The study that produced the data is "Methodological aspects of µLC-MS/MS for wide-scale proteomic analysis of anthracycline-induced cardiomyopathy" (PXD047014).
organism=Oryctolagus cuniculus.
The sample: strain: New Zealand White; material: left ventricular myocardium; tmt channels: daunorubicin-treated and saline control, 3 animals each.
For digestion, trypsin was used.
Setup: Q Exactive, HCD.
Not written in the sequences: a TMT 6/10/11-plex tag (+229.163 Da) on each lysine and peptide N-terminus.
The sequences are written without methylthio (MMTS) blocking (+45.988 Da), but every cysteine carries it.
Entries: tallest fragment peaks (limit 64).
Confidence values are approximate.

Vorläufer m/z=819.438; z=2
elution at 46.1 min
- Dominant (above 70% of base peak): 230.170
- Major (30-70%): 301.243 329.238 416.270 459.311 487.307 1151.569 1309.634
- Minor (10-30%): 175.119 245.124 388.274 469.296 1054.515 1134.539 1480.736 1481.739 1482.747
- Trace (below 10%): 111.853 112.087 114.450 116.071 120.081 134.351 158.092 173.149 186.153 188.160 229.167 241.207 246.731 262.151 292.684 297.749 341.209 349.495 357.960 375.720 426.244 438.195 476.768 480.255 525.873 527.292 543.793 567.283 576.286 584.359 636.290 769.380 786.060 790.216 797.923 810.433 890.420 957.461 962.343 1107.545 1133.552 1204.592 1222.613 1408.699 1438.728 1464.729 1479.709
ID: VSAPPSTTTSAFSR
Posterior probability: 99%
Modified residues: only the fixed ones
Theoretical neutral mass: 1636.8623 Da
Bonds covered: 10 of 13
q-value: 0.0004
Source protein: Synaptopodin (SYNPO, G1SWW4)
Residues: 390-403
Species: Oryctolagus cuniculus
Precursor neutral mass: 1636.861 Da
Assigned peaks:
- 112.087: imm(R-NH3)
- 120.081: imm(F)
- 158.092: y1-NH3
- 175.119: y1
- 230.170: cleaved tag
- 245.124: y2-NH3
- 262.151: y2
- 301.243: a1
- 329.238: b1
- 388.274: a2
- 416.270: b2
- 459.311: a3
- 469.296: b3-H2O
- 480.255: y4
- 487.307: b3
- 567.283: y5
- 576.286: y11^2
- 584.359: b4
- 769.380: y7
- 810.433: precursor-H2O^2
- 957.461: y9
- 1054.515: y10
- 1133.552: y11-H2O
- 1134.539: y11-NH3
- 1151.569: y11
- 1204.592: y12-H2O
- 1222.613: y12
- 1309.634: y13